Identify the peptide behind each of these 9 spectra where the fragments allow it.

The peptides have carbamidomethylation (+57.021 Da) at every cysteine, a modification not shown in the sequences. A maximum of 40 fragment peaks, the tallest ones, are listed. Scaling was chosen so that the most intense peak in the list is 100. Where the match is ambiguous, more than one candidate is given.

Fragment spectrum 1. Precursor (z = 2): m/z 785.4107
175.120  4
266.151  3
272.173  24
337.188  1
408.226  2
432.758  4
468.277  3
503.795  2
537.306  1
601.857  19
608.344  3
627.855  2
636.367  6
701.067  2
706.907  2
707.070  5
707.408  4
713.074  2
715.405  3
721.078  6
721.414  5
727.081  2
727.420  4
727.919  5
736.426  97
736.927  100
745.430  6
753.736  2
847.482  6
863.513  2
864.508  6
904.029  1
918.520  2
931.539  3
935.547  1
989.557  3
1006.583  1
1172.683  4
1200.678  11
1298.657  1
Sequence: unidentified

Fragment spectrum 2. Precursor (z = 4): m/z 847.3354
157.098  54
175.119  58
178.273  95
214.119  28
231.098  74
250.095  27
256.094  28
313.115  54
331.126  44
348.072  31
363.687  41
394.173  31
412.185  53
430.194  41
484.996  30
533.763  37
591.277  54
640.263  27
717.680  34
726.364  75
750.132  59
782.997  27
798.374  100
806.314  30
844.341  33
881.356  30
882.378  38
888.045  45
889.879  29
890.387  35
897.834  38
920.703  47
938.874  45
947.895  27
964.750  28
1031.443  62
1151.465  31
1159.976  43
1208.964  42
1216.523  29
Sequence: unidentified

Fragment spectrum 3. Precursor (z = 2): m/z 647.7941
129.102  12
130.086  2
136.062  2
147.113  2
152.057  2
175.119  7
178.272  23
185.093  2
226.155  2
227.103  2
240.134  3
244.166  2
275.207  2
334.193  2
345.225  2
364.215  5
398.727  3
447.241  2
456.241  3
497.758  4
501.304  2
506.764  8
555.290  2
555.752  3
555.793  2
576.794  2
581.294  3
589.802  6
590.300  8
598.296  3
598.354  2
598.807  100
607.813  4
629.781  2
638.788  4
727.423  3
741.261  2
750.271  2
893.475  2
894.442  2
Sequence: SPTDS(ph)PREGLR (confident, 99%)
Mass error: +1.7 ppm
Explained peaks: 598.807: parent-H3PO4++ | 506.764: y9-H3PO4++ | 175.119: y1 | 364.215: y6++ | 638.788: parent-H2O++ | 555.752: y9++ | 398.727: y7-H3PO4++ | 727.423: y6 | 555.793: y10-H3PO4++ isotope | 555.290: y10-H3PO4++ | 185.093: b2 | 345.225: y3

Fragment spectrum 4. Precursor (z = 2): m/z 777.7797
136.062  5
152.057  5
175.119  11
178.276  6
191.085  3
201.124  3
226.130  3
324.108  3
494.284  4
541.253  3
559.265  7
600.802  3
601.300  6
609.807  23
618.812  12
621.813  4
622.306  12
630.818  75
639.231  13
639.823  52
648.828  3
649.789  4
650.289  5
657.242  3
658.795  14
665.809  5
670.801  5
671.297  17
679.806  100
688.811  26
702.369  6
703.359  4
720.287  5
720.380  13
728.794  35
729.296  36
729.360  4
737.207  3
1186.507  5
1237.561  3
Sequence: unknown

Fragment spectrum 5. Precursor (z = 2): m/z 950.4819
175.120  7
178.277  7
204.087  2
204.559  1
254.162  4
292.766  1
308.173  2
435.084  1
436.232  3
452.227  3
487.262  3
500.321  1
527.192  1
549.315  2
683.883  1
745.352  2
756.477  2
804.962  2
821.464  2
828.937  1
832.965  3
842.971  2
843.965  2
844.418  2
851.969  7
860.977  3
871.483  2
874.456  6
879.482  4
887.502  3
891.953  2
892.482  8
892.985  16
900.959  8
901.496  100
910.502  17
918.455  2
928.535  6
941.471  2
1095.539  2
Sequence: unassigned

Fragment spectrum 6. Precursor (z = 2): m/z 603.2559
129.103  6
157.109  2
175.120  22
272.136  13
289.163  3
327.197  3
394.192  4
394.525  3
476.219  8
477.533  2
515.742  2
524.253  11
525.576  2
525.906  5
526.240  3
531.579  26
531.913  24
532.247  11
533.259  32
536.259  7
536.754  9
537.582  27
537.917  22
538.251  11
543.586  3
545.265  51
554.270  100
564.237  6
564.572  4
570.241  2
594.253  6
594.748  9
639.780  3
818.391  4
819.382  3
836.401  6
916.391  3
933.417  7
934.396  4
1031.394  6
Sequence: RDSAS(ph)YRDR (tentative, 55%); RDS(ph)ASYRDR (tentative, 45%)
Too few site-determining ions to place the modification firmly.
Explained peaks (best match): 554.270: parent-H3PO4++ | 175.120: y1 | 272.136: b2 | 594.748: parent-NH3++ | 476.219: y8-H3PO4++ | 933.417: b8-H3PO4 | 594.253: parent-H2O++ | 836.401: y7-H3PO4 | 1031.394: b8 | 934.396: y7 | 818.391: b7-H3PO4 | 819.382: b7-H3PO4 isotope | 916.391: b7 | 157.109: y1-H2O

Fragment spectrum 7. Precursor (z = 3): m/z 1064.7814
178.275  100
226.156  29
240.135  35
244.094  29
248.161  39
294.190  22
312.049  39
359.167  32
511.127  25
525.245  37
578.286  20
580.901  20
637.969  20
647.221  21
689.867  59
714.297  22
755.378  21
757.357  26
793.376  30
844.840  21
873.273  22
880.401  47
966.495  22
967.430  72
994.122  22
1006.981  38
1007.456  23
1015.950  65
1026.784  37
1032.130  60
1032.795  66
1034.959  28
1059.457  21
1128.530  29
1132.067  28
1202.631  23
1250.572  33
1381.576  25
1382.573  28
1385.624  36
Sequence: unassigned

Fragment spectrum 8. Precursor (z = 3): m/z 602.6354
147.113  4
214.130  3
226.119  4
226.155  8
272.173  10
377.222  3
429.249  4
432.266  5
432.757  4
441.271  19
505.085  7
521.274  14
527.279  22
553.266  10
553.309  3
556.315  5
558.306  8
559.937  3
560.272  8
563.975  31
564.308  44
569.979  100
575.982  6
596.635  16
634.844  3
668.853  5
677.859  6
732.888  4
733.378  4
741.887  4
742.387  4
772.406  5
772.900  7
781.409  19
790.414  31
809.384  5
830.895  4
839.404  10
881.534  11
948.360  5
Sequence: unidentified

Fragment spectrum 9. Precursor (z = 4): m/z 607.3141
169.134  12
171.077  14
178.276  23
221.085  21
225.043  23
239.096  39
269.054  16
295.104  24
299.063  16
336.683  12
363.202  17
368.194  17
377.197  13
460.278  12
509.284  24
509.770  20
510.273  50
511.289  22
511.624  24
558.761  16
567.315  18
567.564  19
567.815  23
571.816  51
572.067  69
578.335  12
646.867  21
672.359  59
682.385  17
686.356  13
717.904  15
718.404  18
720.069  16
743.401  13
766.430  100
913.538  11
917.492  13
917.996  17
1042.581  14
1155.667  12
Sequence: TS(ph)PVKSNTPAAHLEIKPDELAK (leaning, 75%); T(ph)SPVKSNTPAAHLEIKPDELAK (doubtful, 15%)
Too few site-determining ions to place the modification firmly.
Explained peaks (best match): 766.430: y14++ | 672.359: y6 | 511.624: y14+++ isotope | 511.289: y14+++ | 646.867: y11++ | 718.404: y13++ isotope | 682.385: y12++ | 917.996: y17++ isotope | 269.054: b2 | 720.069: y20+++ | 558.761: b11-H2O++ | 717.904: y13++ | 1042.581: y9 | 171.077: b2-H3PO4 | 377.197: int PAAH | 917.492: y17++ | 336.683: y6++ | 578.335: y10++ | 460.278: y4 | 1155.667: y10 | 913.538: y8

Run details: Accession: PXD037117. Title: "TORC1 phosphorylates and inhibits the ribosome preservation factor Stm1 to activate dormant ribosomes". The study's record names Saccharomyces cerevisiae and Homo sapiens. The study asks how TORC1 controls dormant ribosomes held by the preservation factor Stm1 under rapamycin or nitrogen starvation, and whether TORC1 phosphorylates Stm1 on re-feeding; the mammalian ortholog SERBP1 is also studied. Data acquired on Orbitrap Fusion Lumos.